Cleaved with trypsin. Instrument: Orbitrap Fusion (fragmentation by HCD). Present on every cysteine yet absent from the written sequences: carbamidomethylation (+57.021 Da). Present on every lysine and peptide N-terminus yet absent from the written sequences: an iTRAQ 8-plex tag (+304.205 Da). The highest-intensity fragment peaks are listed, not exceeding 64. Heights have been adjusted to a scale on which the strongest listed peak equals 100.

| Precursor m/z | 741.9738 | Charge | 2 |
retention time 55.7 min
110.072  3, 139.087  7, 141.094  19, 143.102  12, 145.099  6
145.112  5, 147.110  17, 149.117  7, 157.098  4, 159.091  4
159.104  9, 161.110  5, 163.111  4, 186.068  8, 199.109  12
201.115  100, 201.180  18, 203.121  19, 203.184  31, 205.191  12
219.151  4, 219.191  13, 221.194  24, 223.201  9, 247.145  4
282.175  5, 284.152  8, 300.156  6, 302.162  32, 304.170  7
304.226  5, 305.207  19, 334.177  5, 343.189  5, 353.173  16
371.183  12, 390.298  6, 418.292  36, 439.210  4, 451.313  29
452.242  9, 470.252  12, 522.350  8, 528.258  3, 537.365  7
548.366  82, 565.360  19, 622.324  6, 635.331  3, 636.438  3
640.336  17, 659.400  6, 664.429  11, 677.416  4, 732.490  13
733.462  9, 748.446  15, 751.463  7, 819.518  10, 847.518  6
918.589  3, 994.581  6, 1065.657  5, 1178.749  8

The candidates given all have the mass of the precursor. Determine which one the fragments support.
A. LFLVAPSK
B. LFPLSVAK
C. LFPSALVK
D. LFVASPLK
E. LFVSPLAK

Best fit: E

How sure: very strong, 99%
Explained peaks: 451.313: y1, 522.350: y2, 732.490: y4, 819.518: y5, 918.589: y6, 1065.657: y7, 418.292: b1, 565.360: b2, 664.429: b3, 751.463: b4, 390.298: a1, 537.365: a2, 636.438: a3, 733.462: parent-NH3++